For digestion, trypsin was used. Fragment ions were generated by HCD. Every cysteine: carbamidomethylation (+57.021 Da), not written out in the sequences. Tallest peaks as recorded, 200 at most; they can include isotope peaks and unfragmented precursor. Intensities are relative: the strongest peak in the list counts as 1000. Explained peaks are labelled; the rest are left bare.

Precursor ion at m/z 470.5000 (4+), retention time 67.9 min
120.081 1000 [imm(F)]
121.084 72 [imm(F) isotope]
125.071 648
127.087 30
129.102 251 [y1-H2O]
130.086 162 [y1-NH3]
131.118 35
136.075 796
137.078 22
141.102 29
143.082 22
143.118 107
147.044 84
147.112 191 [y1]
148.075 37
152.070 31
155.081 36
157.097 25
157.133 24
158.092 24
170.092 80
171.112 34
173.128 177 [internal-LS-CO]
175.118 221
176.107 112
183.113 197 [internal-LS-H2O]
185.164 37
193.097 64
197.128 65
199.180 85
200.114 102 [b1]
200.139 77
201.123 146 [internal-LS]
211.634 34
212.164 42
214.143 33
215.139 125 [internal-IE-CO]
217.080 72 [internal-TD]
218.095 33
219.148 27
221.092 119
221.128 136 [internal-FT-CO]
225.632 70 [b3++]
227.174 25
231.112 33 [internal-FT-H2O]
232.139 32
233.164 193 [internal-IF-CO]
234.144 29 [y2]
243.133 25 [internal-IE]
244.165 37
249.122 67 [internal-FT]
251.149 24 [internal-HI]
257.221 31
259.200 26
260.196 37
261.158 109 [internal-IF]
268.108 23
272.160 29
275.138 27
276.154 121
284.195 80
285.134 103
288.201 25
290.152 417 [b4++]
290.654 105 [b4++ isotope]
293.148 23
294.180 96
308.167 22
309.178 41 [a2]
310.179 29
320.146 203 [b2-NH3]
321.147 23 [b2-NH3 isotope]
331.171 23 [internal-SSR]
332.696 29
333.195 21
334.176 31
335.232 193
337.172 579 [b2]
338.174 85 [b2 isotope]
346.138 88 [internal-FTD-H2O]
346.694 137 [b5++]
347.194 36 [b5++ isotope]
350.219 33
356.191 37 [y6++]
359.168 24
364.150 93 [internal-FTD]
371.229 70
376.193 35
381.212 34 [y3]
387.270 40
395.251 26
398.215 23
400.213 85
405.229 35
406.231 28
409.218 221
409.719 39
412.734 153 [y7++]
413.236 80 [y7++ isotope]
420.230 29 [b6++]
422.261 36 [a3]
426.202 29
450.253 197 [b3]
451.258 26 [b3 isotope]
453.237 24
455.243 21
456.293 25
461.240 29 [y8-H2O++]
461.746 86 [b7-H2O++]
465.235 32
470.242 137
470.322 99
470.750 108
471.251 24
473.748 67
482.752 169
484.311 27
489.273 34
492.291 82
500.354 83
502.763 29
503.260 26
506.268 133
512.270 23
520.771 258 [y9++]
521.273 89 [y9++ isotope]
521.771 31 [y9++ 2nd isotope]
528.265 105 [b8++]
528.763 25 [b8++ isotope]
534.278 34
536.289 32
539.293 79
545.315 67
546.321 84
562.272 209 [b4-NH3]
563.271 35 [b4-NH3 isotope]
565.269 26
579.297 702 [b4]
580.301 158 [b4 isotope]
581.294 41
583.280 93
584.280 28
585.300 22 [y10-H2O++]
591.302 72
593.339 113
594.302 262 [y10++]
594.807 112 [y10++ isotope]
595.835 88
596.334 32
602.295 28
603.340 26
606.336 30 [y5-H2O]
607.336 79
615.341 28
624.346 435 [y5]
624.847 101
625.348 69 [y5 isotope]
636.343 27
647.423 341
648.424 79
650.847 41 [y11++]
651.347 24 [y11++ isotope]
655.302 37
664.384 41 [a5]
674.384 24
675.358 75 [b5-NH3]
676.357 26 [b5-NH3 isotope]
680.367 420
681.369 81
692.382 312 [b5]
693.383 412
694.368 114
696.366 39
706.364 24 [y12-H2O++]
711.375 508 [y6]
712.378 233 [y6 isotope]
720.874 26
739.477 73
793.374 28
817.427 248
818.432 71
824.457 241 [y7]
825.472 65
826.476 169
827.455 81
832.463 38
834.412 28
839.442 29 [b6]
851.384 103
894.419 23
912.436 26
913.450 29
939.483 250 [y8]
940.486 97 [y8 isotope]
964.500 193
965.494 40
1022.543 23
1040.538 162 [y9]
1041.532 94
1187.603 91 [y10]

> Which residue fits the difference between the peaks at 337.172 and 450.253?
They sit 113.081 apart, and that matches leucine or isoleucine (L/I) (residue mass 113.084).

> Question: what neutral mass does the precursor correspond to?
1877.971 Da, obtained as 4 × (m/z − 1.00728).

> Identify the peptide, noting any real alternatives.
(carb)-RHIEIFTDLSSRFSK
Estimated confidence: 99%
Alternatives: none

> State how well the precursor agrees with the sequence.
Error in ppm: -2.1 (calculated m/z 470.5010).